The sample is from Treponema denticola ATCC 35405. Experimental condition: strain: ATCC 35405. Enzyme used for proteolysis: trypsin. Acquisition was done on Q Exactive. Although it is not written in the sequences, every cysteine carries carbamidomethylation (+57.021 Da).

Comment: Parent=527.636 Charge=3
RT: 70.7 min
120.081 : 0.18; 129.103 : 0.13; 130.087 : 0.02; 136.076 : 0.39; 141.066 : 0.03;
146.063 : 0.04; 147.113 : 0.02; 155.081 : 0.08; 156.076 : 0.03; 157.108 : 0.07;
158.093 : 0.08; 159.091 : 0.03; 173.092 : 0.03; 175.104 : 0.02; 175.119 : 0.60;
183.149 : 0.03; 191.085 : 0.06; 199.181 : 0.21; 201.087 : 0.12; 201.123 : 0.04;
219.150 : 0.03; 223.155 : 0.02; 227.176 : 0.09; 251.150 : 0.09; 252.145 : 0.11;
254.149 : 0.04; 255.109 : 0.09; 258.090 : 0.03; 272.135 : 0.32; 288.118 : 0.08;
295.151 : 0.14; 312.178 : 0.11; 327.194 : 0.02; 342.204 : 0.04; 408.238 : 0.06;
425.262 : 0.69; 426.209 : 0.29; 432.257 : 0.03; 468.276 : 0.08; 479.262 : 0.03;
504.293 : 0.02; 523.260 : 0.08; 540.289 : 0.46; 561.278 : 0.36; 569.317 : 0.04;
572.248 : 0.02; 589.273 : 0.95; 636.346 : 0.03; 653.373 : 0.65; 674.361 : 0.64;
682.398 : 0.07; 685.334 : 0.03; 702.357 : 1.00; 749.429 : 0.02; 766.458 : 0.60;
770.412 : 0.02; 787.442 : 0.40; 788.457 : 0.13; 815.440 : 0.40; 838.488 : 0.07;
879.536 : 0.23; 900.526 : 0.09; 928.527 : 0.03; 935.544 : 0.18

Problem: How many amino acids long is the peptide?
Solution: 13 residues.

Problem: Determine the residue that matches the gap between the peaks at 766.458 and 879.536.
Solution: The step is 113.078; leucine or isoleucine (L/I) has residue mass 113.084 and matches it.

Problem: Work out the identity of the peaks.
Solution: y1 175.119; y2 312.178; y3 425.262; y4 540.289; y5 653.373; y5²⁺ 327.194; y6 766.458; y7 879.536; b2 272.135; b4 426.209; b5 589.273; b6 702.357; b7 815.440; b8 928.527; y1-H2O 157.108; y1-NH3 158.093; y2-NH3 295.151; y3-NH3 408.238; y4-NH3 523.260; y5-NH3 636.346; y6-NH3 749.429; b2-NH3 255.109; b5-NH3 572.248; b6-NH3 685.334; a5 561.278; a6 674.361; a7 787.442; a8 900.526; int(PG) 155.081; int(LI-CO) 199.181; int(IH-CO) 223.155; int(LI) 227.176; int(IH) 251.150; int(ILD) 342.204; int(LDIH) 479.262; immonium Y 136.076

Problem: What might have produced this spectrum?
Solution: RDPGYLIILDIHR
P(correct): 0.99

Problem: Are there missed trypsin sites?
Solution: The peptide has 1, after R1.

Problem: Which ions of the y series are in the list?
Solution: y1, y2, y3, y4, y5, y6 and y7.